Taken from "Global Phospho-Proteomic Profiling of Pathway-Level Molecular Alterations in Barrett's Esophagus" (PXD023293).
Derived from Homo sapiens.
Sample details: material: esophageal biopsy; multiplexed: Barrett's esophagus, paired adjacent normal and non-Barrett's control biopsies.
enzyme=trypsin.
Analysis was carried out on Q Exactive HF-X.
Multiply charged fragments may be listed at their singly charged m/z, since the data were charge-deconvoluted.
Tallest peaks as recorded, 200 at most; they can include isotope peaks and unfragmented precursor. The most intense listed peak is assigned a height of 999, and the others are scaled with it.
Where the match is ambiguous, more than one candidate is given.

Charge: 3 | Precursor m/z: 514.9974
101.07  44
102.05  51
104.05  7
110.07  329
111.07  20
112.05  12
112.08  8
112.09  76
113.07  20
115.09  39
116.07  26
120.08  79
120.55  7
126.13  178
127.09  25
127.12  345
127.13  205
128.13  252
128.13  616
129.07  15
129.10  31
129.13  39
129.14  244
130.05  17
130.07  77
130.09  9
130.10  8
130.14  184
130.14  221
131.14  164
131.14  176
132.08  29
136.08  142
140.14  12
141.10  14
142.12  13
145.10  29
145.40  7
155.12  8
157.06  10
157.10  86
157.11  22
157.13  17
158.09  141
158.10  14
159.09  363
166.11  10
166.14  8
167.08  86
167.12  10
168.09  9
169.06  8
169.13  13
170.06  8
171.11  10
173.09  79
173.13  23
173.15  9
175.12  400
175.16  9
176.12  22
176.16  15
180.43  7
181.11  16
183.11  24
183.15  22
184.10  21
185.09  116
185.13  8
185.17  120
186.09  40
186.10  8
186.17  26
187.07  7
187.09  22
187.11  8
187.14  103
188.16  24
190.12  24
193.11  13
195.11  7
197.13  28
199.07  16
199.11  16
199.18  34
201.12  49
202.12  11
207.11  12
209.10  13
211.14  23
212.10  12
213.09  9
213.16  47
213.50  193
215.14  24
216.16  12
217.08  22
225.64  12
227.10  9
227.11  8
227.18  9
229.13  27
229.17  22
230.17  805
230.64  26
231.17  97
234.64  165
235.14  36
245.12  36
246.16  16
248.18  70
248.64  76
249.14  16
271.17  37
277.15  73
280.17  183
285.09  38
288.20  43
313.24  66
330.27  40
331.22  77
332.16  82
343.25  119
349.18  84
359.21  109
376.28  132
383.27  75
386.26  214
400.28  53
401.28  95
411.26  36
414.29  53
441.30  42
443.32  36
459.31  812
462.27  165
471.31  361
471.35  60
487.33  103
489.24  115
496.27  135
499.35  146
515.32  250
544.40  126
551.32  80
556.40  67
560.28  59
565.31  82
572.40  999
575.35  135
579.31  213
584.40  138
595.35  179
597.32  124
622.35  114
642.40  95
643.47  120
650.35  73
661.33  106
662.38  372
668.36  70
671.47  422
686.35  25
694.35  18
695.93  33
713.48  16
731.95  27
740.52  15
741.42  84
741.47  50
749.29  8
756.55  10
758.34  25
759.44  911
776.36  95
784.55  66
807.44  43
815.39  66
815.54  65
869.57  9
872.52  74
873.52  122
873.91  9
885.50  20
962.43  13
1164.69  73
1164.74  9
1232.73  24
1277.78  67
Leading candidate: TK[TMT6plex]LVLPSLISSR
Reliability: near certain
PTMs: a TMT 6/10/11-plex tag on K2 | Chemical formula: C67[13C]4H128N17[15N]O19 | Precursor error: -0.3 ppm | Matched intensity: 51% | Bond coverage: 9 of 11 | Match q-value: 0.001 | Source protein: Methanethiol oxidase (SELENBP1, Q13228) | Location: 92-103 | Species: Homo sapiens | Observed mass: 1541.970 Da | Order not fixed by the main ion series: T1-K2
Fragment assignments:
- y1 +R, 175.12
- y3 +SS, 349.18
- y4 +I, 462.27
- y5 +L, 575.35
- y6 +S, 662.38
- y7 +P, 759.44
- y8 +L, 872.52
- b2 +TK[TMT6plex], 459.31
- b3 +L, 572.40
- b4 +V, 671.47
- b5 +L, 784.55
- b6 2+ +P, 441.30
- y1-H2O, 157.11
- y1-NH3, 158.09
- y2-NH3, 245.12
- y3-NH3, 332.16
- y7-H2O, 741.42
- a3, 544.40
- a4, 643.47
- a5, 756.55
- int. LPSL, 411.26
- R-NH3 immonium, 112.09
- tag ion, 230.17
- reporter, 126.13
- reporter, 127.12
- reporter, 127.13
- reporter, 128.13
- reporter, 128.13
- reporter, 129.13
- reporter, 129.14
- reporter, 130.14
- reporter, 130.14
- reporter, 131.14
- reporter, 131.14
- y1 isotope, 176.12
- tag ion isotope, 231.17